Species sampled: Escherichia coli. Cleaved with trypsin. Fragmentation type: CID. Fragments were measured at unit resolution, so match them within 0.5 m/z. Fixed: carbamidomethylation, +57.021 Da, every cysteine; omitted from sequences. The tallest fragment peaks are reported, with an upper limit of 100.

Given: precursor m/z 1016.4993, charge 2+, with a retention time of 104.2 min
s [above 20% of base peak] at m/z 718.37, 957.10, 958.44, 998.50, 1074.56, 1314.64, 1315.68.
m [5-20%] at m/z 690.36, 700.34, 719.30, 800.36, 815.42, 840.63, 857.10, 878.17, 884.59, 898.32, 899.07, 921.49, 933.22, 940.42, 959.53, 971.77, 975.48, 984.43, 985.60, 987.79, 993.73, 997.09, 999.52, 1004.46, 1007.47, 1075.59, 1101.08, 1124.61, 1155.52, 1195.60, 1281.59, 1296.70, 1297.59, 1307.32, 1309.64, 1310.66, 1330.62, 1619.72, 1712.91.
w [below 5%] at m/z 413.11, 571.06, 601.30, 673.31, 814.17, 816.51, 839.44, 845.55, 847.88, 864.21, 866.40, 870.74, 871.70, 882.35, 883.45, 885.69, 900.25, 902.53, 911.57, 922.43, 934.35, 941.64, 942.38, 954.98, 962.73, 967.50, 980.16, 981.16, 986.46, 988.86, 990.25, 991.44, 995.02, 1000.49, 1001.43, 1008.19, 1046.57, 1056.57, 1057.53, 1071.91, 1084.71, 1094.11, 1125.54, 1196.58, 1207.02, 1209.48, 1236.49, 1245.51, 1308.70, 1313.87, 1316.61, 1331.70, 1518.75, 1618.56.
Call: LAEVTGFPCVPAEDLIEAT - 0.90
Modified residues: only the fixed ones
Mass error: -1.5 ppm
Explained intensity: 49%
Bonds covered: 7 of 18
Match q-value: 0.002
Taxon: Escherichia coli
Neutral mass: 2030.984 Da
Peptide ends: one end was not made by the enzyme
Residues the ladder does not order: L1-V4, G6-F7, P11-I16, E17-T19
Annotated peaks: 958.44 (y9) | 1057.53 (y10) | 1314.64 (y12) | 1518.75 (y14) | 1619.72 (y15) | 718.37 (b7) | 815.42 (b8) | 975.48 (b9) | 1074.56 (b10) | 1712.91 (b16) | 940.42 (y9-H2O) | 1296.70 (y12-H2O) | 700.34 (b7-H2O) | 1056.57 (b10-H2O) | 690.36 (a7) | 1046.57 (a10) | 1007.47 (parent-H2O++) | 719.30 (b7 M+1) | 959.53 (y9 M+1) | 1075.59 (b10 M+1) | 1297.59 (y12-H2O M+1) | 1315.68 (y12 M+1)